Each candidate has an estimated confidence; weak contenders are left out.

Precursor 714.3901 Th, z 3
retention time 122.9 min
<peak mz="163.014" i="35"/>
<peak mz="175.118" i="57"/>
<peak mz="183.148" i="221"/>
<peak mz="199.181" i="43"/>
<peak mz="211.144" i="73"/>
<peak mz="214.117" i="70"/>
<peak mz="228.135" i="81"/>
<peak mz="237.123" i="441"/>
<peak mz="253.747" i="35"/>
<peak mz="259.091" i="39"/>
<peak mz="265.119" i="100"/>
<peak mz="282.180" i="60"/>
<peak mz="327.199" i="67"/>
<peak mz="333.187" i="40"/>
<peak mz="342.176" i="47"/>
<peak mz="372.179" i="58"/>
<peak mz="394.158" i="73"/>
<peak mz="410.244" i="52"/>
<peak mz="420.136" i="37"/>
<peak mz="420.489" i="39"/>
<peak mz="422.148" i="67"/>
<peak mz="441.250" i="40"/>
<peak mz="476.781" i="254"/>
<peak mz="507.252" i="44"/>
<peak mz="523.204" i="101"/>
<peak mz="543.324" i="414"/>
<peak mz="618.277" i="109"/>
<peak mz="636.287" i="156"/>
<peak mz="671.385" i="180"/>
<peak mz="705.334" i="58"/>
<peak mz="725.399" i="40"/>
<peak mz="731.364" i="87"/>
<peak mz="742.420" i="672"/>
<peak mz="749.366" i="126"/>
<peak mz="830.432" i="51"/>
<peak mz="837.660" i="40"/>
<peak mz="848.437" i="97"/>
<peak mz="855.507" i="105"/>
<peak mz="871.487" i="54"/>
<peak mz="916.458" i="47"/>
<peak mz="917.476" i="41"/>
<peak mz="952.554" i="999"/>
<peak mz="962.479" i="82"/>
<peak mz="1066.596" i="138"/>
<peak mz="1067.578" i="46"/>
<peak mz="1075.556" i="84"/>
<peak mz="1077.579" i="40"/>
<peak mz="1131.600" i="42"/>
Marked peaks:
175.12  y1 +R
333.19  y3 +AS
543.32  y5 +PL
671.39  y6 +Q
742.42  y7 +A
855.51  y8 +I
952.55  y9 +P
476.78  y9^2
1066.60  y10 +N
265.12  b2 +TY
394.16  b3 +E
523.20  b4 +E
636.29  b5 +L
749.37  b6 +L
848.44  b7 +V
962.48  b8 +N
1075.56  b9 +L
725.40  y7-17
618.28  b5-18
731.36  b6-18
830.43  b7-18
237.12  a2
183.15  internal-PI-28
211.14  internal-PI
214.12  internal-VN
228.14  internal-NL
259.09  internal-EE
282.18  internal-PIA
327.20  internal-LVN
342.18  internal-NLN
Ranking:
1) TYEELLVNLNPIAQPLASR (prob. 99%)
Theoretical neutral mass: 2140.1528 Da; Mass error: -2.0 ppm; Bond coverage: 15 of 18; Protein match: H/ACA ribonucleoprotein complex subunit 2 (Nhp2, G3H2E1); Organism: Cricetulus griseus; Neutral mass: 2140.148 Da; Order taken from the database: T1-Y2, P15-L16, A17-S18

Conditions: In terms of species, the sample is from Cricetulus griseus. Experimental condition: strain: CHO-K1 (monoclonal antibody producing); material: cells; medium: SFM-II; treatment: 37 °C (no shift). The enzyme used for digestion was trypsin. Fragmentation was carried out by HCD, with Orbitrap Eclipse as the instrument.